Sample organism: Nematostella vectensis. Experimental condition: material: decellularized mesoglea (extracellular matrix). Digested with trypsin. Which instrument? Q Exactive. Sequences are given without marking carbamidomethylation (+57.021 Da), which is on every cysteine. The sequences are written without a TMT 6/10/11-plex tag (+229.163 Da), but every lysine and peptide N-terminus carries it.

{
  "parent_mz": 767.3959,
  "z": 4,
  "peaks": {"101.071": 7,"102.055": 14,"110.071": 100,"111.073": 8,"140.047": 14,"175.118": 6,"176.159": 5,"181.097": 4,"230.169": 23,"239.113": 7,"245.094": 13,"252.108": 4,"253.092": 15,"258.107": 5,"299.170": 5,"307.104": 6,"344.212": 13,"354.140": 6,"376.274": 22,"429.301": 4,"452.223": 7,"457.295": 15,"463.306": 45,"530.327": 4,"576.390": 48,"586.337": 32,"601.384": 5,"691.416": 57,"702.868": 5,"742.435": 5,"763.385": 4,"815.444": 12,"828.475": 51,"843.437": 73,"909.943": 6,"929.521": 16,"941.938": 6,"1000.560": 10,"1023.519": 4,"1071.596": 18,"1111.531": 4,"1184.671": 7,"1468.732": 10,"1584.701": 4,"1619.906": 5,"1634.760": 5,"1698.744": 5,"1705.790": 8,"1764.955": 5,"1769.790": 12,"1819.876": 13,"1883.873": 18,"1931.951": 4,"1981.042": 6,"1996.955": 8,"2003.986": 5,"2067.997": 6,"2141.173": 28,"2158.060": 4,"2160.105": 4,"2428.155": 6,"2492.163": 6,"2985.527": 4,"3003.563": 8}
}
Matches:
- NIEQEPM(ox)SEGSHNALIAATHDLSK (99%)
PTMs: oxidation on M7; Theoretical neutral mass: 3065.5494 Da; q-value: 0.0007; From protein: Uncharacterized protein (NEMVEDRAFT_v1g243073, A7S5V7); Location: 659-682; Organism: Nematostella vectensis; Neutral mass: 3065.554 Da; Residues the ladder does not order: Q4-E5, P6-S11
Ion assignments: 110.071: imm H, 843.437: b5, 691.416: y4, 828.475: y5, 576.390: y3, 463.306: y2, 586.337: b3, 230.169: tag ion, 376.274: y1, 1071.596: y8, 929.521: y6, 253.092: int HD, 457.295: b2, 102.055: imm E, 344.212: b1, 245.094: int PM(ox), 815.444: a5, 1769.790: b14, 1000.560: y7, 1705.790: b14-CH4SO, 111.073: imm H M+1, 1184.671: y9, 101.071: imm Q, 239.113: int TH, 354.140: int THD, 941.938: b15++, 258.107: int EQ, 1698.744: b13, 299.170: int NAL, 1634.760: b13-CH4SO, 1619.906: y13, 252.108: int HN, 429.301: a2, 1111.531: b19-NH3++, 1931.951: b16-CH4SO, 2160.105: y19-CH4SO, 1584.701: b12